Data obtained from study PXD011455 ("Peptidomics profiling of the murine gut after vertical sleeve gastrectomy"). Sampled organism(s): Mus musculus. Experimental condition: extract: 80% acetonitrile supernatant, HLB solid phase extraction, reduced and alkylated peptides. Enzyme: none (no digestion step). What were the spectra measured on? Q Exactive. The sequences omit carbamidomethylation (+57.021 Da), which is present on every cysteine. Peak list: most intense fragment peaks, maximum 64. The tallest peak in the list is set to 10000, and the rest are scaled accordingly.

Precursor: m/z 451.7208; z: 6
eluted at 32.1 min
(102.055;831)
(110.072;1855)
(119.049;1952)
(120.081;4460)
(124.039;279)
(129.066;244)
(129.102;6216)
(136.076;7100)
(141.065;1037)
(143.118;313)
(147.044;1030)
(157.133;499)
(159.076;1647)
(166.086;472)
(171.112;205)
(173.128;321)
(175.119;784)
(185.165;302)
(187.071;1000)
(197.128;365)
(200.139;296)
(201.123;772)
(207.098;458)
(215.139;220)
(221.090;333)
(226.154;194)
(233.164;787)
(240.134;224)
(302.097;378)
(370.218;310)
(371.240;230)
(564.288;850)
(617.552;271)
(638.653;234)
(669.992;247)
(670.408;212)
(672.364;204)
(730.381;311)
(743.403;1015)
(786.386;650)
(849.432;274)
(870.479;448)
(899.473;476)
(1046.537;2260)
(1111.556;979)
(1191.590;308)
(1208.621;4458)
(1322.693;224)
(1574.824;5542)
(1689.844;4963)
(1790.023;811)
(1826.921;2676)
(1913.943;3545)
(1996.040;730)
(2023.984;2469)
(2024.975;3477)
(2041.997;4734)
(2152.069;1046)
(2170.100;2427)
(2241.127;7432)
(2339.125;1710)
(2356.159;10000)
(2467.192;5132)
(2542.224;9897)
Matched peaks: 102.055 [immonium E] | 110.072 [immonium H] | 120.081 [immonium F] | 136.076 [immonium Y] | 159.076 [int. GE-CO] | 175.119 [y1] | 187.071 [int. GE] | 200.139 [int. AK] | 221.090 [b2] | 302.097 [int. GED] | 638.653 [y15^3] | 743.403 [y5] | 1574.824 [y12] | 1689.844 [y13] | 1826.921 [y14] | 1913.943 [y15] | 2023.984 [y16-H2O] | 2024.975 [y16-NH3] | 2041.997 [y16] | 2152.069 [y17-H2O] | 2170.100 [y17] | 2241.127 [y18] | 2339.125 [y19-NH3] | 2356.159 [y19] | 2467.192 [y20-H2O] | 2542.224 [y21]
Plausible peptides: {"YGEDAKQSHDYGRIINDRHFQR": 0.99}
Mods: none
Monoisotopic mass: 2704.2855 Da
Share of listed intensity explained: 74%
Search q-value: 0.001
Residues the ladder does not order: Y11-D17, R18-Q21